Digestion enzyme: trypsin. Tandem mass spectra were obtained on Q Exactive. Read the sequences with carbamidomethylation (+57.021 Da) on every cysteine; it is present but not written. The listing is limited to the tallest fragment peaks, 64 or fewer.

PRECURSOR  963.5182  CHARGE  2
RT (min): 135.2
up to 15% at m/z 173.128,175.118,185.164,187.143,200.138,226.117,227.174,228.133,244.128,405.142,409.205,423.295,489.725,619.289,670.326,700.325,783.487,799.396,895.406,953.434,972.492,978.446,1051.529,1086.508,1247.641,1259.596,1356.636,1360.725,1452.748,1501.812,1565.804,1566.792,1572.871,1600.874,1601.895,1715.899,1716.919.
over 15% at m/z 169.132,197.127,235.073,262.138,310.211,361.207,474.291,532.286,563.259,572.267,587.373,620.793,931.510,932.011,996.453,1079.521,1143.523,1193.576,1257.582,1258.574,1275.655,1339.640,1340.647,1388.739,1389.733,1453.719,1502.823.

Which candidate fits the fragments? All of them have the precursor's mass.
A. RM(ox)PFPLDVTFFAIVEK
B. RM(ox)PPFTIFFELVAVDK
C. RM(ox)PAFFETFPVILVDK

RM(ox)PAFFETFPVILVDK, candidate C.

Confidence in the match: confident
Peak labels: 244.128 = y(2)-H2O; 262.138 = y(2); 310.211 = int(PVI); 361.207 = y(3); 423.295 = int(PVIL); 474.291 = y(4); 489.725 = b(8)-H2O^2; 563.259 = b(9)-H2O^2; 572.267 = b(9)^2; 587.373 = y(5); 619.289 = b(5); 620.793 = b(10)^2; 670.326 = b(11)^2; 783.487 = y(7); 895.406 = b(7); 931.510 = prec-CH4SO^2; 932.011 = prec-CH4SO^2 13C; 978.446 = b(8)-H2O; 996.453 = b(8); 1079.521 = b(9)-CH4SO; 1143.523 = b(9); 1339.640 = b(11); 1340.647 = b(11) 13C; 1452.748 = b(12); 1501.812 = b(13)-CH4SO; 1502.823 = b(13)-CH4SO 13C; 1565.804 = b(13); 1600.874 = b(14)-CH4SO; 1715.899 = b(15)-CH4SO